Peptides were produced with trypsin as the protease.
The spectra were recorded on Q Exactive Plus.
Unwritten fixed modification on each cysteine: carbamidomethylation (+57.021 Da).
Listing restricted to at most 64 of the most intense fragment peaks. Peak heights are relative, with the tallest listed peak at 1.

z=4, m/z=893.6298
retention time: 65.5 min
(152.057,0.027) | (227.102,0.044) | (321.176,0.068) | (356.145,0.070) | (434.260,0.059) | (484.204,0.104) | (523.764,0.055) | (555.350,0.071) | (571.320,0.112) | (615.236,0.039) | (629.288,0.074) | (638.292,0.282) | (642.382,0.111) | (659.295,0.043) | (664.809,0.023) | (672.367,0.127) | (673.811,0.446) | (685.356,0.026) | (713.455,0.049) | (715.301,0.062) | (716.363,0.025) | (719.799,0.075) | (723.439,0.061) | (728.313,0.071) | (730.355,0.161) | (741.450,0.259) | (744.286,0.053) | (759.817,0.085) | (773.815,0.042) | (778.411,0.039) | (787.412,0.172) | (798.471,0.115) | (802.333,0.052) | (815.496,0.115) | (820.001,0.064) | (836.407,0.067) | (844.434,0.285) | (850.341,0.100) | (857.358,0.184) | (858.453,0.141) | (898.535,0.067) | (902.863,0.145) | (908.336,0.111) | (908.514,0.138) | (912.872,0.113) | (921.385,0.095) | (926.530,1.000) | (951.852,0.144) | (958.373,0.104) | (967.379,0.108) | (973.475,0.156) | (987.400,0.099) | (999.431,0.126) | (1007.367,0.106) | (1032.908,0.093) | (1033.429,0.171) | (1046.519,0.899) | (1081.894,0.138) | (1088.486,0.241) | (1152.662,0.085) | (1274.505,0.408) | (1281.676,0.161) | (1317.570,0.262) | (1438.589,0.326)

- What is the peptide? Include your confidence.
  KIALESVGQPEEQMESGNCS[Phospho]GGDDDWTHLSSK
Conf.: good, 95%

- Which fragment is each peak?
  b9 926.530 | y23-H3PO4^2 1274.505 | y12 1317.570 | b7 741.450 | b12 1281.676 | y8 973.475 | y17-H3PO4^2 902.863 | y17^2 951.852 | y7 858.453 | b9-H2O 908.514 | y19^2 1081.894 | y6 672.367 | b8 798.471 | y5 571.320 | y16^2 908.336 | b6 642.382 | y18-H3PO4^2 967.379 | y18-H2O^2 1007.367 | internal QPEE 484.204 | y19-H3PO4^2 1032.908 | b5 555.350 | internal PEE 356.145 | y3 321.176 | a9 898.535 | b7-H2O 723.439 | y4 434.260 | internal PEEQME 744.286 | a7 713.455 | internal PE 227.102 | y12^2 659.295 | y14-H3PO4^2 773.815

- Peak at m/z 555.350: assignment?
  You are looking at b5 at m/z 555.350, which corresponds to the first 5 residues (KIALE), charge 1+.